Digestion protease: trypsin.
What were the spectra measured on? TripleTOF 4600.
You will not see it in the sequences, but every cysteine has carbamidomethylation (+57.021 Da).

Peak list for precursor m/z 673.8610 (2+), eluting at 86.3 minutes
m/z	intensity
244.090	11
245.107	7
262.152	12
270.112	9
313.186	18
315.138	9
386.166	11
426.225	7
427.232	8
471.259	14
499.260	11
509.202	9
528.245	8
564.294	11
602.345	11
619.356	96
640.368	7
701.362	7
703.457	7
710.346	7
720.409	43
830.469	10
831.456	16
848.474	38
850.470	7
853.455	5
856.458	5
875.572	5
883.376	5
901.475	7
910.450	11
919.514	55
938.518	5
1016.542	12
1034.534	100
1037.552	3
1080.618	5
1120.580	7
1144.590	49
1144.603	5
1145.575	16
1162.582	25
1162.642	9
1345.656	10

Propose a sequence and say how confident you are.
- ALQDAQTPFLSR [secure]

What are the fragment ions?
- y2, 262.152
- y5, 619.356
- y6, 720.409
- y7, 848.474
- y8, 919.514
- y9, 1034.534
- y10, 1162.582
- b3, 313.186
- b5, 499.260
- y5-NH3, 602.345
- y7-H2O, 830.469
- y7-NH3, 831.456
- y8-H2O, 901.475
- y9-H2O, 1016.542
- y10-H2O, 1144.590
- y10-NH3, 1145.575
- b7-H2O, 710.346
- a5, 471.259

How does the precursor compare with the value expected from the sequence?
The error is +6.3 ppm, given a calculated m/z of 673.8568.

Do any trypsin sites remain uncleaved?
The peptide contains none.

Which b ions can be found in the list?
b3 and b5.